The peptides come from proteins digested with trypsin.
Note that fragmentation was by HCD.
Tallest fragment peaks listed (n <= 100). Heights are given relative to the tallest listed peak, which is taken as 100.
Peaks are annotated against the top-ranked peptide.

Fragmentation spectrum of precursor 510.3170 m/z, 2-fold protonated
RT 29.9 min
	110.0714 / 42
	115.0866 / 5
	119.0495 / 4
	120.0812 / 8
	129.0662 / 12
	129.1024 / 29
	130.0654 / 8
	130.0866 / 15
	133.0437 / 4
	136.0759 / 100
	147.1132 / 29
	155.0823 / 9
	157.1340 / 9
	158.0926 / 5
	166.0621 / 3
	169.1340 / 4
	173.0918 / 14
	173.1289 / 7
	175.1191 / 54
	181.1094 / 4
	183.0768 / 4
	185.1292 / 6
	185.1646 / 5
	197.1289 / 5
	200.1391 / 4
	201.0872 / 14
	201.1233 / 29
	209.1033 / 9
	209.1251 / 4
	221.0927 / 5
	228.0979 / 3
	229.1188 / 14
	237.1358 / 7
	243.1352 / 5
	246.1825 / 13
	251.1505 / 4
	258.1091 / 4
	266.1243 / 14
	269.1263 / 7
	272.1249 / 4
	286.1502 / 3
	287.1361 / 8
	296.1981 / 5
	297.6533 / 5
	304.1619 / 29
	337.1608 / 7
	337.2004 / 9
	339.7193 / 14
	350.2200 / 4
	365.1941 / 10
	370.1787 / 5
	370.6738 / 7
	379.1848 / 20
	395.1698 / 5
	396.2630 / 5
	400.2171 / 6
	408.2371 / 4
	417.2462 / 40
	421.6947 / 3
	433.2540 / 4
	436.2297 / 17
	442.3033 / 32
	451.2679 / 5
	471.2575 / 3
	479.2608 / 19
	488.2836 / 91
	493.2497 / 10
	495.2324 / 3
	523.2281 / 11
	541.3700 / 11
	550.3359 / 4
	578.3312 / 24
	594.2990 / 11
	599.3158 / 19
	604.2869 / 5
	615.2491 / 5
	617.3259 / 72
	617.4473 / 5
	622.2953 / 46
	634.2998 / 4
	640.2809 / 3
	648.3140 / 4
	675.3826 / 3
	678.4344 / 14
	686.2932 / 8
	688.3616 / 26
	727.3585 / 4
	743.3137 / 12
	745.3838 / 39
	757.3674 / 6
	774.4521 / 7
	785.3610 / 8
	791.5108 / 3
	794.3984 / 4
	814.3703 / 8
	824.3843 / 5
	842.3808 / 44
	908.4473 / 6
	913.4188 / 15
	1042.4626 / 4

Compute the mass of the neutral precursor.
That works out to 1018.619 Da: (m/z − 1.00728) × 2.

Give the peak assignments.
- y1 +K, 147.1132
- y2 +V, 246.1825
- y4 +PV, 442.3033
- y5 +V, 541.3700
- y6 +H, 678.4344
- y6^2+, 339.7193
- y7 +L, 791.5108
- y7^2+, 396.2630
- b2 +DL, 229.1188
- b4 +LH, 479.2608
- b5 +V, 578.3312
- b6 +P, 675.3826
- b7 +V, 774.4521
- y1-H2O, 129.1024
- y1-NH3, 130.0866
- a2, 201.1233
- a4, 451.2679
- a5, 550.3359
- internal VPV, 296.1981
- internal LHV, 350.2200
- internal HVPV, 433.2540
- immonium H, 110.0714

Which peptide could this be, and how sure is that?
1) DLLHVPVVK - almost certain, 99%

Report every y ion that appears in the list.
y1, y2, y4, y5, y6 and y7.